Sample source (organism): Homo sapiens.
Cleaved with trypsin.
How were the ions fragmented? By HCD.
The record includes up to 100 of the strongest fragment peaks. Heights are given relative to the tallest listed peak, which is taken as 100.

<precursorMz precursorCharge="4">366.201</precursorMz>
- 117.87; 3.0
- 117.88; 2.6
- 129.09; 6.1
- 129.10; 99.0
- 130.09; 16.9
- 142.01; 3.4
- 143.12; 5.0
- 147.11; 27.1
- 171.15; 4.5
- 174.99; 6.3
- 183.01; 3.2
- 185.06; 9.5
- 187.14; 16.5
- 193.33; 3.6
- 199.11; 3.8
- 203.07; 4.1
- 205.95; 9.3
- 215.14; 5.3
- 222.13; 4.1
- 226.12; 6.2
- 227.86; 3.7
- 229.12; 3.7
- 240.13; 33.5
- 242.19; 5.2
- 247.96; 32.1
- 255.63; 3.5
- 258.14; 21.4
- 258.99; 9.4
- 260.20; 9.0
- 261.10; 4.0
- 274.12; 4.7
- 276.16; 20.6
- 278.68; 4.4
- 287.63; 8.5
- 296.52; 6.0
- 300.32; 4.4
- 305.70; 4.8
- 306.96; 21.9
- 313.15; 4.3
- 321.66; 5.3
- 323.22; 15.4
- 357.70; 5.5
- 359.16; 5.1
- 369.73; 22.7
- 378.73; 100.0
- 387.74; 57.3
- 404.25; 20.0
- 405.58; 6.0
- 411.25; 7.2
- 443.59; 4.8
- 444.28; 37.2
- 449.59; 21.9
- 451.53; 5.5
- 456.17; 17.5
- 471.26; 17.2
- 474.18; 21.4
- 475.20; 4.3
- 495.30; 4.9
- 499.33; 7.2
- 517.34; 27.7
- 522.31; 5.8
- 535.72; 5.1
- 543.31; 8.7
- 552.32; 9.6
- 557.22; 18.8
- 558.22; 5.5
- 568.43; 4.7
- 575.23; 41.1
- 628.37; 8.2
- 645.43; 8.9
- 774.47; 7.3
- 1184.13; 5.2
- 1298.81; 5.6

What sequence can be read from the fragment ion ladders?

Precursor m/z 366.201, charge 4+, neutral mass 1460.775 Da.

y series read C-terminus first; origin at water plus a proton (19.018):
y1 147.11: +128.09 = K
y2 276.16: +129.05 = E
y3 404.25: +128.09 = K
y4 517.34: +113.09 = L/I
y5 645.43: +128.09 = K
y6 774.47: +129.04 = E
Delta (MH+ - last y): 687.31 = an unresolved gap

b series, N-terminal residue first, counted from a proton (1.007):
b? 359.16: +358.15 = an unresolved gap
b? 474.18: +115.02 = D
b? 575.23: +101.05 = T

b 575.23 plus y 774.47 differs from the neutral mass plus two protons by 113.09 = L/I

What the steps support is [358.15 Da]DTLEKLKEK; they leave the rest open. L = Leu or Ile.

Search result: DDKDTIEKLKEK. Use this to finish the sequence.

358.15 Da is DDK, whose residues add up to 358.149.
Its calculated mass is 1460.772 Da, and the precursor gives 1460.775.

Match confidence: almost certain
Peak annotations: y(1)-18 (129.10), y(1)-17 (130.09), y(1) (147.11), internal TI-28 (187.14), a(2) (203.07), internal TI (215.14), internal KL (242.19), y(2)-18 (258.14), y(2) (276.16), y(7)^3 (296.52), y(5)^2 (323.22), b(3) (359.16), y(6)-18^2 (378.73), y(6)^2 (387.74), y(3) (404.25), y(10)^3 (411.25), y(7)^2 (444.28), y(11)^3 (449.59), b(4)-18 (456.17), b(4) (474.18), y(4)-18 (499.33), y(4) (517.34), y(9)-18^2 (543.31), y(9)^2 (552.32), b(5)-18 (557.22), b(5) (575.23), y(5) (645.43), y(6) (774.47)